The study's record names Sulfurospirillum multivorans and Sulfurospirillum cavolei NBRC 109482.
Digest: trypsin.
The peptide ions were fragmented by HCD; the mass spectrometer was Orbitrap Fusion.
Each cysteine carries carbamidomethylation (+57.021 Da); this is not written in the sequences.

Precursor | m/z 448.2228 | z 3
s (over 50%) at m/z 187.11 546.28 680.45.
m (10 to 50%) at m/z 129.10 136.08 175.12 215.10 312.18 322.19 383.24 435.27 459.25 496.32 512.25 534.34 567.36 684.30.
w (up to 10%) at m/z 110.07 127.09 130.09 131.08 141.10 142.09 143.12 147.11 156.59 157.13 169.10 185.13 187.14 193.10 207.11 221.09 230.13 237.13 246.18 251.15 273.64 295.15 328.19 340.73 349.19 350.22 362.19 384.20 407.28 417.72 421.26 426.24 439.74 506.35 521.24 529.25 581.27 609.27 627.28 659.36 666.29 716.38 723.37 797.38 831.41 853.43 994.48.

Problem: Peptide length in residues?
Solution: The peptide is 11 residues long.

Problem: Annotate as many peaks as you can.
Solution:
mz,ion
175.12,y1
312.18,y2
156.59,y2++
459.25,y3
230.13,y3++
546.28,y4
273.64,y4++
659.36,y5
716.38,y6
831.41,y7
994.48,y8
349.19,b3
512.25,b4
627.28,b5
684.30,b6
797.38,b7
295.15,y2-NH3
529.25,y4-NH3
169.10,b2-NH3
609.27,b5-H2O
666.29,b6-H2O
110.07,immonium H
136.08,immonium Y

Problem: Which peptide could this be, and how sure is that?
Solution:
#1 KGYYDGISFHR (prob. 99%)
Apparently also in the isolation window: DVLALHVK (2+), giving y1 147.11, b2 215.10, y2 246.18, b3 328.19, y3 383.24, y4 496.32, y5 567.36, y6 680.45